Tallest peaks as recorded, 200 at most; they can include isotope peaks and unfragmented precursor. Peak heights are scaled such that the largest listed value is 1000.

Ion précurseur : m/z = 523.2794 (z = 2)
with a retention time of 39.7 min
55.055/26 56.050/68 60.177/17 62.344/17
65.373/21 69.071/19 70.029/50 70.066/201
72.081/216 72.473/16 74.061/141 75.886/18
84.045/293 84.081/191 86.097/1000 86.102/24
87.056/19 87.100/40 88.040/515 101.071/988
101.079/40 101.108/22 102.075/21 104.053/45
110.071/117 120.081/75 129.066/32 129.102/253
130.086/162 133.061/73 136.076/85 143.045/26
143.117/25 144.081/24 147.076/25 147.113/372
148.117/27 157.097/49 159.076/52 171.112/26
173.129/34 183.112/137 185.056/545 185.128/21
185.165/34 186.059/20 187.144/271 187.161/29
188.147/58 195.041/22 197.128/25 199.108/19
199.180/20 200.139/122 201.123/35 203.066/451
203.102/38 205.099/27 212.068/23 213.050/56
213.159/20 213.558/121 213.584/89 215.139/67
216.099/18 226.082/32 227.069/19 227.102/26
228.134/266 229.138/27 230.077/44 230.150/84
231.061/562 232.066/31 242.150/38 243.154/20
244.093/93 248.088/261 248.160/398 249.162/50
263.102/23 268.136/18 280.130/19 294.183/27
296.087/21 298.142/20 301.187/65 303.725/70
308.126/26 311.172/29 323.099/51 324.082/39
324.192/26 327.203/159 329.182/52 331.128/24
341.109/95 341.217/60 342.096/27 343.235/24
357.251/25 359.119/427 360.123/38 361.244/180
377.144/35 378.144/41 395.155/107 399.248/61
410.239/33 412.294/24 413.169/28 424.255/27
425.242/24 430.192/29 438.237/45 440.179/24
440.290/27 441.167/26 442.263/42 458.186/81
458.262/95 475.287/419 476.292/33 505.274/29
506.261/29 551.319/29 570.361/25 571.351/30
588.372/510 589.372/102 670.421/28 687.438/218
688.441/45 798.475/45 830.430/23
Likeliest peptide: DDQVINLTK, 99%
Elemental formula: C44H76N12O17 | Calculated mass: 1044.5451 Da | Mass error: -0.9 ppm | Matched intensity: 72% | Species: Fructobacillus tropaeoli | Neutral mass: 1044.544 Da
Peak assignments:
72.081 → imm. V
74.061 → imm. T
84.045 → imm. Q-NH3
84.081 → imm. K-NH3
86.097 → imm. L/I
87.056 → imm. N
87.100 → imm. L/I iso1
88.040 → a1
101.071 → imm. Q
101.108 → imm. K
102.075 → imm. Q iso1
129.102 → y1-H2O
130.086 → y1-NH3
147.113 → y1
148.117 → y1 iso1
185.165 → VI-CO internal
187.144 → LT-CO internal
188.147 → LT-CO internal iso1
197.128 → LT-H2O internal
200.139 → QV-CO internal
203.066 → a2
213.050 → b2-H2O
213.159 → VI internal
215.139 → LT internal
216.099 → DQ-CO internal
228.134 → QV internal
229.138 → QV internal iso1
230.150 → y2-H2O
231.061 → b2
232.066 → b2 iso1
244.093 → DQ internal
248.160 → y2
249.162 → y2 iso1
311.172 → NLT-H2O internal
327.203 → VIN internal
329.182 → NLT internal
331.128 → a3
341.109 → b3-H2O
341.217 → QVI internal
342.096 → b3-NH3
343.235 → y3-H2O
359.119 → b3
360.123 → b3 iso1
361.244 → y3
399.248 → y7-H2O^2
430.192 → a4
440.179 → b4-H2O
442.263 → INLT internal
458.186 → b4
458.262 → y4-NH3
475.287 → y4
476.292 → y4 iso1
570.361 → y5-H2O
588.372 → y5
589.372 → y5 iso1
687.438 → y6
688.441 → y6 iso1
798.475 → y7-NH3

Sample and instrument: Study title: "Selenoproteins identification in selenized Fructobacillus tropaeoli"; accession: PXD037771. The sample under study is from Fructobacillus tropaeoli. Sample conditions: strain: CRL 2034; material: cell-free extract; medium: MRSf; time: 24 h growth; extract: size-exclusion chromatography selenium peak fraction, trypsin digest. Protein cleavage by trypsin. Spectra from Q Exactive HF, fragmentation method HCD.